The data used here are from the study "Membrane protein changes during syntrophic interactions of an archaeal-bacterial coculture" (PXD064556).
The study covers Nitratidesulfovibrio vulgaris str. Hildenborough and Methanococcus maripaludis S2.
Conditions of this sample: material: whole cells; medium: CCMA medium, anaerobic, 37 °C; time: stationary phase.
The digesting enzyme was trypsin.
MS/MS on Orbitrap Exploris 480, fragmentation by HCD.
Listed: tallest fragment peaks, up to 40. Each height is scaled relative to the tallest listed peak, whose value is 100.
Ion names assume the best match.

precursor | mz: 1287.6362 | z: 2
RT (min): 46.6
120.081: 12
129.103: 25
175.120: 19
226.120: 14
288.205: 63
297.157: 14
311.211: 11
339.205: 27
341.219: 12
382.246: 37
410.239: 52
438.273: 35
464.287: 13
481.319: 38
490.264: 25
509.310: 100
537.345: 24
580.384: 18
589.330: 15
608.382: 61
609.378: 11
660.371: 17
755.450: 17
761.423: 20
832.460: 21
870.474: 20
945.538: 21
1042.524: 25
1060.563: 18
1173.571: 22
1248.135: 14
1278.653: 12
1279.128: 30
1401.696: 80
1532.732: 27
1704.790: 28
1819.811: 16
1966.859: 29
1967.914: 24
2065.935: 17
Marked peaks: imm. F (120.08), y1+ (175.12), int(PAG) (226.12), y2+ (288.21), b4+ (297.16), int(PAGL) (339.21), int(AGLV) (341.22), a5+ (382.25), b5+ (410.24), int(PAGLV) (438.27), a6+ (481.32), y4+ (490.26), b6+ (509.31), int(PAGLVV) (537.35), a7+ (580.38), y5+ (589.33), b7+ (608.38), y6+ (660.37), b8+ (755.45), y7+ (761.42), y8+ (832.46), b9+ (870.47), y9+ (945.54), b11+ (1042.52), y10+ (1060.56), b12+ (1173.57), precursor-NH3++ (1279.13), y13+ (1401.70), y14+ (1532.73), y16+ (1704.79), y17+ (1819.81), y18+ (1966.86), b20-H2O+ (1967.91), y19+ (2065.94)
Rank 1: APAGLVVFDGDMPEDDIATAVSDIR
Match probability: 99%
Modified residues: none
Matched intensity: 92%
Bonds covered: 17 of 24
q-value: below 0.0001
Protein match: Response regulator (DVU_2580, Q728M3)
Location: 813-837
Taxon: Nitratidesulfovibrio vulgaris
Measured neutral mass: 2573.258 Da
Order not fixed by the main ion series: A1-G4, G10-D11, P13-D15, S22-D23